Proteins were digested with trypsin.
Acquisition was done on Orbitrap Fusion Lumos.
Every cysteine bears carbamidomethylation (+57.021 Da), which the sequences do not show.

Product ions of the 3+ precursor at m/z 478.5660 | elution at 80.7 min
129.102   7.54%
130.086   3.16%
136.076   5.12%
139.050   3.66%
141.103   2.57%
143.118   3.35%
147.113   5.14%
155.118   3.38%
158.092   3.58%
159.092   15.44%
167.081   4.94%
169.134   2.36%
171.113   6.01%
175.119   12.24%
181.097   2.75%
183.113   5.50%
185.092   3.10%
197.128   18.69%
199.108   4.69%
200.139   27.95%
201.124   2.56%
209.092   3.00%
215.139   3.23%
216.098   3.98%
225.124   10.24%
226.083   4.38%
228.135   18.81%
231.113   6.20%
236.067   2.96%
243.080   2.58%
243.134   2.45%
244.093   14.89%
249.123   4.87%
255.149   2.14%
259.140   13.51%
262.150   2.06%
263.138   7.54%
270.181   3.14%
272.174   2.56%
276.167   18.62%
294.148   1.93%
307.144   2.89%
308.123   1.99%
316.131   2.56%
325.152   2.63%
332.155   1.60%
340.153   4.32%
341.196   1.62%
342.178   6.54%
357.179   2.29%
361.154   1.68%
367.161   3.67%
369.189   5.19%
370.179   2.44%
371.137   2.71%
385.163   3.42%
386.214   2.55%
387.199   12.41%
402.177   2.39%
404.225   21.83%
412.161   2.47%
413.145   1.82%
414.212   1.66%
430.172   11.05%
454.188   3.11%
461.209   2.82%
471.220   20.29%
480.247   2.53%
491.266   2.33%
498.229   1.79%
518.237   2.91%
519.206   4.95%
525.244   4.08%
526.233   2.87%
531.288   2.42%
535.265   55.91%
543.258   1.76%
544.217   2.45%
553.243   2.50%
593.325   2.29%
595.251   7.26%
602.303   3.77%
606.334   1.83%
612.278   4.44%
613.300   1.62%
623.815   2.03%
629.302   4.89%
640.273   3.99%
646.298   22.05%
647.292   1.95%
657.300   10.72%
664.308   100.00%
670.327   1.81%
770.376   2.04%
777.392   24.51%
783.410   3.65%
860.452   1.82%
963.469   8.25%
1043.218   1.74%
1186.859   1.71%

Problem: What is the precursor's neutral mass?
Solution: The expression (m/z − 1.00728) × 3 evaluates to 1432.676 Da.

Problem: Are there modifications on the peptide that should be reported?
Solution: Yes, list deamidation on Q7.

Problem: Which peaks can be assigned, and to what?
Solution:
y1	175.119
y2	276.167
y3	404.225
y4	535.265
y5	664.308
y6	777.392
y7	963.469
b2	228.135
b3	342.178
b4	471.220
b5	657.300
b6	770.376
y1-NH3	158.092
y2-NH3	259.140
y3-H2O	386.214
y3-NH3	387.199
y4-NH3	518.237
y5-H2O	646.298
b3-NH3	325.152
b5-NH3	640.273
a2	200.139
a5	629.302
internal-IQ[Deamidated]-CO	215.139
internal-NE-CO	216.098
internal-NE-H2O	226.083
internal-IQ[Deamidated]	243.134
internal-NE	244.093
internal-EW	316.131
internal-INE	357.179
internal-MQT	361.154
internal-NEW-H2O	412.161
internal-NEW	430.172
internal-INEW	543.258
immonium W	159.092

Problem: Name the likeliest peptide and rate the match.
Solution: NINEWIQ[Deamidated]MQTR, 0.99